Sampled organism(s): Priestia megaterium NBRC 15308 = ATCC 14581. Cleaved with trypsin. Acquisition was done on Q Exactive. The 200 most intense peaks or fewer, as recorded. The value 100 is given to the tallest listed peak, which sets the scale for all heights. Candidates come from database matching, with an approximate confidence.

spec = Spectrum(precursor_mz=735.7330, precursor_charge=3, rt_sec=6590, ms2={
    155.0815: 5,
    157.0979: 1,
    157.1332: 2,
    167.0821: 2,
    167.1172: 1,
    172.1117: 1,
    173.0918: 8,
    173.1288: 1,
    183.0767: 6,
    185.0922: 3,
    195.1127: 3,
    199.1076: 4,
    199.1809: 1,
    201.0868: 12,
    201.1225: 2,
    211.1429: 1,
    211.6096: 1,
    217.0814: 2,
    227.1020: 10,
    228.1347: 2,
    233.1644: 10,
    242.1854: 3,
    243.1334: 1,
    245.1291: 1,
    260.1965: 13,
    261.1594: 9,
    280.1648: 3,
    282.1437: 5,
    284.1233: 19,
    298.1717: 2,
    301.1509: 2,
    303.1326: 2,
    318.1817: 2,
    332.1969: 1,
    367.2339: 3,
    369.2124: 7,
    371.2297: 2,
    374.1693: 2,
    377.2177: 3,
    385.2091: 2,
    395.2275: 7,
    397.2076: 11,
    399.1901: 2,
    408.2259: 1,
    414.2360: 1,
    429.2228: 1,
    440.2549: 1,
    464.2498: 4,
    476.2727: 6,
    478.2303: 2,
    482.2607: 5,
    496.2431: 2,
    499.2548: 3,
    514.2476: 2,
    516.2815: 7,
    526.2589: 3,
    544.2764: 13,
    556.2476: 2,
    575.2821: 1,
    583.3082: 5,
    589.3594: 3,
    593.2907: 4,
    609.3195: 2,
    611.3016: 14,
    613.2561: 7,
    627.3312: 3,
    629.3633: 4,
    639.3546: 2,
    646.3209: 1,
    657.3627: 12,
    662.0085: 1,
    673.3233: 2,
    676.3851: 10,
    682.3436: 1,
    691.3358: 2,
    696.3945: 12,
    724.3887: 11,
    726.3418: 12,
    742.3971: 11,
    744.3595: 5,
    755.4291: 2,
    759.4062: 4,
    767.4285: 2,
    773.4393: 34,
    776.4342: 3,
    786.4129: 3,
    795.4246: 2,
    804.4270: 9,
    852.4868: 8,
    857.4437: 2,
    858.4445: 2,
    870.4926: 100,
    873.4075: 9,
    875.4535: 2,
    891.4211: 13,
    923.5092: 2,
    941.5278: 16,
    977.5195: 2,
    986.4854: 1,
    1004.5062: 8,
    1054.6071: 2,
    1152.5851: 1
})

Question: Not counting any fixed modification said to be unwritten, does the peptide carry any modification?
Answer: No modification to report.

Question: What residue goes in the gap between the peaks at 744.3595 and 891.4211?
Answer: The difference is 147.0616, which corresponds to phenylalanine (F), residue mass 147.0684.

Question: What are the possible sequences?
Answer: {"EAFPEGLFIFLAPPSLSELK": "99%"}

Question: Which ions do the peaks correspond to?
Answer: {"157.10": "int. PS-CO", "167.08": "int. PS-H2O", "167.12": "int. PP-CO", "173.09": "a2", "173.13": "int. SL-CO", "183.08": "b2-H2O", "185.09": "int. PS", "195.11": "int. PP", "199.11": "int. PE-CO", "201.09": "b2", "201.12": "int. SL", "217.08": "int. SE", "227.10": "int. PE", "233.16": "int. LF-CO", "242.19": "y2-H2O", "243.13": "int. EL", "245.13": "int. FP", "260.20": "y2", "261.16": "int. LF", "282.14": "int. PPS", "284.12": "int. PEG", "318.18": "int. GLF", "332.20": "int. FLA", "371.23": "y3-H2O", "374.17": "int. FPE", "385.21": "int. PSLS", "395.23": "int. PPSL", "397.21": "int. PEGL", "408.23": "int. FIF", "476.27": "y4", "482.26": "int. PPSLS", "514.25": "int. PSLSE", "544.28": "int. PEGLF", "589.36": "y5", "611.30": "int. PPSLSE", "613.26": "b6-H2O", "627.33": "int. PSLSEL", "657.36": "int. PEGLFI", "676.39": "y6", "726.34": "b7-H2O", "744.36": "b7", "755.43": "y7-H2O", "773.44": "y7", "852.49": "y8-H2O", "870.49": "y8", "873.41": "b8-H2O", "891.42": "b8", "923.51": "y9-H2O", "941.53": "y9", "986.49": "b9-H2O", "1004.51": "b9", "1054.61": "y10"}

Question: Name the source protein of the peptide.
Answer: Guanylate kinase (gmk, A0A0B6ANN0), residues 113 to 132.

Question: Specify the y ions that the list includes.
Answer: y2, y4, y5, y6, y7, y8, y9 and y10.

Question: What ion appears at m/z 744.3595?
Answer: Ion: b7. m/z: 744.3595. Corresponds to the first 7 residues (EAFPEGL), charge 1+.

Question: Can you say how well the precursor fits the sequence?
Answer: The computed m/z is 735.7329; the error is therefore +0.1 ppm.